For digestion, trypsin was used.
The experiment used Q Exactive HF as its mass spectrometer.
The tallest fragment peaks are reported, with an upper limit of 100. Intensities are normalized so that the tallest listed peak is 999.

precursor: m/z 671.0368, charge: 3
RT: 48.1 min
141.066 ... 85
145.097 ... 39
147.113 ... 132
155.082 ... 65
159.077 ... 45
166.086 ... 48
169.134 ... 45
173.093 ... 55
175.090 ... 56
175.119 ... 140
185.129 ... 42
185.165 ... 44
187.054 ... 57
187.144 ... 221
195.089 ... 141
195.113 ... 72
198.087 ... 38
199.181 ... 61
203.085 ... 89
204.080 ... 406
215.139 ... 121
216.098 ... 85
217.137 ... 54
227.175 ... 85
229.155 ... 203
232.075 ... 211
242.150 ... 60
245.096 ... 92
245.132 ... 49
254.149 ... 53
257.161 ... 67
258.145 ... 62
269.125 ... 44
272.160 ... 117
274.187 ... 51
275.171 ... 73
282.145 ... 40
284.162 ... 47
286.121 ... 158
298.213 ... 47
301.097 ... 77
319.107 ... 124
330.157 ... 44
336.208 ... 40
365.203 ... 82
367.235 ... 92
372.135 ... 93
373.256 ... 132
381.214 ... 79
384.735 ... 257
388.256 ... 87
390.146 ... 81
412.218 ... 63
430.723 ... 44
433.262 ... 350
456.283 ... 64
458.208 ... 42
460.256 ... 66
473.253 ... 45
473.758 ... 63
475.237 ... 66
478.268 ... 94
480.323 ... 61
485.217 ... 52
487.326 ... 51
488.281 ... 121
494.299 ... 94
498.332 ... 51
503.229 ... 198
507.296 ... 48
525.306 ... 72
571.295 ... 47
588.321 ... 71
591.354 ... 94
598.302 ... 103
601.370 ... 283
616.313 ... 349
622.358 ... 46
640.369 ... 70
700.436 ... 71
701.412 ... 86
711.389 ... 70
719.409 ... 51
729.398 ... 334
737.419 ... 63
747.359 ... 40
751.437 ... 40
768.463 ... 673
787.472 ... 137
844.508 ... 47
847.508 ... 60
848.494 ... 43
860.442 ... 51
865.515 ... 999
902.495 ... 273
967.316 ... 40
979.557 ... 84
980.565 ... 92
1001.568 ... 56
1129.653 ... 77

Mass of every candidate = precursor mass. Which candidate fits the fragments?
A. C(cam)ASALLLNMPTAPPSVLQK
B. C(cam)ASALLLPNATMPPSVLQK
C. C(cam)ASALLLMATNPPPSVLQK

It's C: C(cam)ASALLLMATNPPPSVLQK. In terms of matched b and y ions, the counts are 13 for A, 13 for B and 17 for C.

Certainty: 99%
Fragment assignments: 865.52 is y8 | 768.46 is y7 | 204.08 is a2 | 433.26 is y8++ | 616.31 is b6 | 729.40 is b7 | 384.74 is y7++ | 232.08 is b2 | 503.23 is b5 | 147.11 is y1 | 319.11 is b3 | 272.16 is internal SAL | 598.30 is b6-H2O | 478.27 is internal PPPSV | 494.30 is internal PPSVL | 591.35 is internal PPPSVL | 372.14 is b4-H2O | 980.57 is y9 isotope | 203.09 is internal MA | 388.26 is y3 | 227.18 is internal LL | 141.07 is internal AS-H2O | 216.10 is internal TN | 979.56 is y9 | 390.15 is b4 | 381.21 is internal PPSV | 301.10 is b3-H2O | 275.17 is y2 | 195.11 is internal PP | 525.31 is internal PSVLQ | 588.32 is a6 | 711.39 is b7-H2O | 257.16 is y2-H2O | 475.24 is a5 | 155.08 is internal AT-H2O | 258.15 is y2-NH3 | 199.18 is internal LL-CO | 847.51 is y8-H2O | 242.15 is internal LQ | 175.09 is internal MA-CO | 173.09 is internal AT | 217.14 is internal LM-CO | 254.15 is internal SAL-H2O | 485.22 is b5-H2O | 487.33 is y4 | 860.44 is b8 | 245.13 is internal LM | 298.21 is internal ALL | 284.16 is internal PSV | 622.36 is internal PPSVLQ | 159.08 is internal AS | 848.49 is y8-NH3 | 185.13 is internal AL | 751.44 is y7-NH3 | 282.15 is internal PPS | 336.21 is y6++ | 145.10 is internal AT-CO | 198.09 is internal TN-H2O